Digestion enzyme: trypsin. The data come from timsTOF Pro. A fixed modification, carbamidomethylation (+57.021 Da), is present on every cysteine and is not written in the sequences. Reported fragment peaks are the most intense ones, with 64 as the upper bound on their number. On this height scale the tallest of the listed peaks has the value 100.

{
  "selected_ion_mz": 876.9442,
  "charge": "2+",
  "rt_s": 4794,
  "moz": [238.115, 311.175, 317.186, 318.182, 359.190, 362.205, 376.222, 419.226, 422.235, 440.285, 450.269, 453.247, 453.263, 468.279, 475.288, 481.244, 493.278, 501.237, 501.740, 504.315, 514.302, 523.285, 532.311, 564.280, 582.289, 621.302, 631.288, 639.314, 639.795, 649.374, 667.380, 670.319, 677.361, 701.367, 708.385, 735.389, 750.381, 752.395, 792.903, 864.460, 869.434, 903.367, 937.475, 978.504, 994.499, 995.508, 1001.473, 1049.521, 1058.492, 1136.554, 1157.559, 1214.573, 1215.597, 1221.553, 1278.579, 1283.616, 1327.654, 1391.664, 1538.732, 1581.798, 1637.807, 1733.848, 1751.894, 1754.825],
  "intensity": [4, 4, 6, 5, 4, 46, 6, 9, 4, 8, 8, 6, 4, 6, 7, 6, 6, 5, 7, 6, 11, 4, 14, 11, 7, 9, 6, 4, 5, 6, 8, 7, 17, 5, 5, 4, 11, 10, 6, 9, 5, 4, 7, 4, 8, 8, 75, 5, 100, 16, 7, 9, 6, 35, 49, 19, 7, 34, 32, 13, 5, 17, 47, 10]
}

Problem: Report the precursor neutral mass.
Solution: Computed: 1751.874 Da. Method: (m/z − 1.00728) × 2.

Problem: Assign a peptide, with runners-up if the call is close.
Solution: {"TIFLGYGPSFM[+15.9949]FQTK": 0.90}

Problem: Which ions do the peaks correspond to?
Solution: int. FLG = 318.18, y3-17 = 359.19, b3 = 362.21, y3 = 376.22, b4 = 475.29, int. FLGY = 481.24, y8^2 = 501.24, a5 = 504.32, b5-18 = 514.30, y4 = 523.29, b5 = 532.31, y11^2 = 639.80, y5 = 670.32, b6-18 = 677.36, b7 = 752.40, y8-64 = 937.48, y9-64 = 994.50, y9-64+i = 995.51, y8 = 1001.47, y9 = 1058.49, y10-64 = 1157.56, y11-64 = 1214.57, y10 = 1221.55, y11 = 1278.58, y12 = 1391.66, y13 = 1538.73
Further peaks fit a co-eluting peptide: LGPTVFSADIQEAFQK (2+, m/z 875.95): y3 = 422.24, b5 = 468.28, y4 = 493.28, y6 = 750.38, y9 = 1049.52, y10 = 1136.55, y11 = 1283.62, y15 = 1637.81